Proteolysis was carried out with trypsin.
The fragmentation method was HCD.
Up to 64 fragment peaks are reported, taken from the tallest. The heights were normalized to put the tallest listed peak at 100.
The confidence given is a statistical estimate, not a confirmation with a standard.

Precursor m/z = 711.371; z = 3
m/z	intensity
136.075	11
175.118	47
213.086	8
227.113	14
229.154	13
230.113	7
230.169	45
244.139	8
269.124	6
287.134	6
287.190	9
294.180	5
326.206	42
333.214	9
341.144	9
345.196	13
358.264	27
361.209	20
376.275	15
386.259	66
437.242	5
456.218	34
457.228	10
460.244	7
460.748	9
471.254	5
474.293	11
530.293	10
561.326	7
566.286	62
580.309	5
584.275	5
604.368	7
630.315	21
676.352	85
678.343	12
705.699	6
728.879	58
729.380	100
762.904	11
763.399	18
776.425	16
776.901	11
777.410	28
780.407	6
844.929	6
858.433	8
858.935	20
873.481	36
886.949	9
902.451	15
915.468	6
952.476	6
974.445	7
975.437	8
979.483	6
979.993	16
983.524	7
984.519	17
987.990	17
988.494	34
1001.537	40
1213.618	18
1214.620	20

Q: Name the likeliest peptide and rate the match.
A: [TMT6plex]-MLSDSRPDQPPVYLER
Reliability: secure

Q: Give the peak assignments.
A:
imm. Y	136.075
y1	175.118
internal-PD	213.086
tag ion	230.169
internal-SR	244.139
y2-NH3	287.134
internal-PPV	294.180
a1	333.214
internal-PDQ	341.144
b1	361.209
y7++	437.242
internal-DSRP	456.218
b6++	460.244
b2	474.293
b3	561.326
b8++	566.286
y4	580.309
b9++	630.315
b4	676.352
precursor-NH3+++	705.699
y12++	728.879
y12++ iso1	729.380
y6	776.425
b12++	776.901
b13++	858.433
y7	873.481
b6-NH3	902.451
y8-H2O	983.524
y8-NH3	984.519
y8	1001.537
y10	1213.618
y10 iso1	1214.620

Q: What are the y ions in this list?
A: y1, y4, y6, y7, y8, y10 and y12.